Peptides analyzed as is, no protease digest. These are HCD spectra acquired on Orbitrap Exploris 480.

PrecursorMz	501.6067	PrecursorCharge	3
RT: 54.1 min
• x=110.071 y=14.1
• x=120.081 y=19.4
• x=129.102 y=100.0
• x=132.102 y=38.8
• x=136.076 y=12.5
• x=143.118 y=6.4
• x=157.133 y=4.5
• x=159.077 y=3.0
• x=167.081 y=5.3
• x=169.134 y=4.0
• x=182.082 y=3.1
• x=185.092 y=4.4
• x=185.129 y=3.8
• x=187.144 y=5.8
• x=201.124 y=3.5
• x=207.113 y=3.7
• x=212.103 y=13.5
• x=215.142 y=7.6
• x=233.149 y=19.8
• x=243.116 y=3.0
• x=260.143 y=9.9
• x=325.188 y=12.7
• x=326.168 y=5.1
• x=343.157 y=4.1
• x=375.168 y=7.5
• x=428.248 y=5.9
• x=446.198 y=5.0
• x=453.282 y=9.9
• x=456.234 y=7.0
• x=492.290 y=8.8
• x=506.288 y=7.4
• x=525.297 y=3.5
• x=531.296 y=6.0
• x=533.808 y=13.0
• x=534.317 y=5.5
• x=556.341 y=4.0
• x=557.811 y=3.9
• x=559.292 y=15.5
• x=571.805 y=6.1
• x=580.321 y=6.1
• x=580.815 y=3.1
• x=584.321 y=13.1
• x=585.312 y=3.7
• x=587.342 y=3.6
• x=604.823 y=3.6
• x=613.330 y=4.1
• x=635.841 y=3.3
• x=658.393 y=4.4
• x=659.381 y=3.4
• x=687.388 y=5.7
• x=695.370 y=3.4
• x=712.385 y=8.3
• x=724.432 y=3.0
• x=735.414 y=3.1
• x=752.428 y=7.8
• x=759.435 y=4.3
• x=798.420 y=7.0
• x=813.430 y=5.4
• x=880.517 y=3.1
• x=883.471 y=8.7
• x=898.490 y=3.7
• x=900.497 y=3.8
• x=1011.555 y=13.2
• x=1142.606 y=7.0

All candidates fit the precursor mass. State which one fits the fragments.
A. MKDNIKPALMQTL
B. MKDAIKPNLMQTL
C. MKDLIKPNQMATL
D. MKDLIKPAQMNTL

Select B (MKDAIKPNLMQTL).

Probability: 98%
Fragment matches:
| m/z | ion |
|---|---|
| 132.10 | y1 |
| 215.14 | y2-H2O |
| 233.15 | y2 |
| 243.12 | b2-NH3 |
| 260.14 | b2 |
| 325.19 | int PNL |
| 375.17 | b3 |
| 428.25 | int KDAI |
| 453.28 | int IKPN |
| 506.29 | b9^2+ |
| 531.30 | a5 |
| 559.29 | b5 |
| 571.81 | b10^2+ |
| 613.33 | y11-H2O^2+ |
| 635.84 | b11^2+ |
| 687.39 | b6 |
| 798.42 | y7-H2O |
| 898.49 | b8 |
| 1011.56 | b9 |
| 1142.61 | b10 |